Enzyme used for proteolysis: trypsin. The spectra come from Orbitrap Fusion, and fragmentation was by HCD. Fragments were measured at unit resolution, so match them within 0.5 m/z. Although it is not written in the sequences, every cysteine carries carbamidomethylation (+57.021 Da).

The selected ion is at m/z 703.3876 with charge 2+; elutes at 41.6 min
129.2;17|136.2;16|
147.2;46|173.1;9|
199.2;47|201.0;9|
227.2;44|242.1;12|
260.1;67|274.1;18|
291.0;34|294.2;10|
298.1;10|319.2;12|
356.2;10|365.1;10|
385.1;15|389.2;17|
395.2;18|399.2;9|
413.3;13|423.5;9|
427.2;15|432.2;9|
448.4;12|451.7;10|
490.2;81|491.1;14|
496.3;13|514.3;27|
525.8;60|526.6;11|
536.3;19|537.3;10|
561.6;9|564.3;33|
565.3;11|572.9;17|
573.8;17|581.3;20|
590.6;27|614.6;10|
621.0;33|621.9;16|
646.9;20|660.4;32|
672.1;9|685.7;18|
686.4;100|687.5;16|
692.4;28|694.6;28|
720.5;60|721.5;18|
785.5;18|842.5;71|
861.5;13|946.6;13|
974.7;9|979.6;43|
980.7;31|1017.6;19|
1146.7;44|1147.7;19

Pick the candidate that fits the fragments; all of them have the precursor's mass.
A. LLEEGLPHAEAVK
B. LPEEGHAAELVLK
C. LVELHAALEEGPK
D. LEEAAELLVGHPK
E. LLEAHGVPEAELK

Option E. b and y ions that find a matching peak: 6 for A, 7 for B, 3 for C, 4 for D and 21 for E.

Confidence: almost certain, 99%
Labelled peaks: y(1)-18 (129.2); y(1) (147.2); a(2) (199.2); b(2) (227.2); y(2) (260.1); b(3) (356.2); y(3) (389.2); b(4) (427.2); y(9)(2+) (490.2); y(10)(2+) (525.8); a(5) (536.3); b(5) (564.3); b(5) M+1 (565.3); y(11)(2+) (590.6); y(12)(2+) (646.9); y(6) (686.4); y(6) M+1 (687.5); a(7) (692.4); parent-18(2+) (694.6); b(7) (720.5); b(7) M+1 (721.5); y(7) (785.5); y(8) (842.5); b(9) (946.6); y(9) (979.6); y(9) M+1 (980.7); b(10) (1017.6); b(11) (1146.7); b(11) M+1 (1147.7)